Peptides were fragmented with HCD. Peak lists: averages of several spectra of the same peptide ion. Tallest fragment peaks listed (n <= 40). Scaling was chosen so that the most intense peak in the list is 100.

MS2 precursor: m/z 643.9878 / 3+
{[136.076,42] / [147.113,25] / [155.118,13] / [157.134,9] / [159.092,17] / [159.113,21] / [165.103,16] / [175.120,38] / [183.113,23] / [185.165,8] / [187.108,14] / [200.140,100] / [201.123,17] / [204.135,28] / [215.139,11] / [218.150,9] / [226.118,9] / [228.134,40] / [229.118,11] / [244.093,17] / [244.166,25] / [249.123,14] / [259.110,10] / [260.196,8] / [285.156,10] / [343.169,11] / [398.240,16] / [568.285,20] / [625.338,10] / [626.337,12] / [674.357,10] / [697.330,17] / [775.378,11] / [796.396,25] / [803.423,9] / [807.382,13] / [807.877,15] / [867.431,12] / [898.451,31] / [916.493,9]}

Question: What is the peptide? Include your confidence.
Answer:
* GREPQLDAM[Oxidation]LEHYGIKG, probability 0.99

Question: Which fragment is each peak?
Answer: Imm-Y at 136.076, y3 2+ at 159.113, y2-NH3 at 187.108, y2 at 204.135, b3 at 343.169, b5 at 568.285, y6 at 674.357, b12 2+ at 697.330, b7 at 796.396, b14 2+ at 807.382, b14 2+ isotope at 807.877, b8 at 867.431, y8 at 916.493

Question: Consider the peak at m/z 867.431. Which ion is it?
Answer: That peak, m/z 867.431, is b8: the first 8 residues (GREPQLDA), charge 1+.

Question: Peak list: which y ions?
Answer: y2, y3, y6 and y8.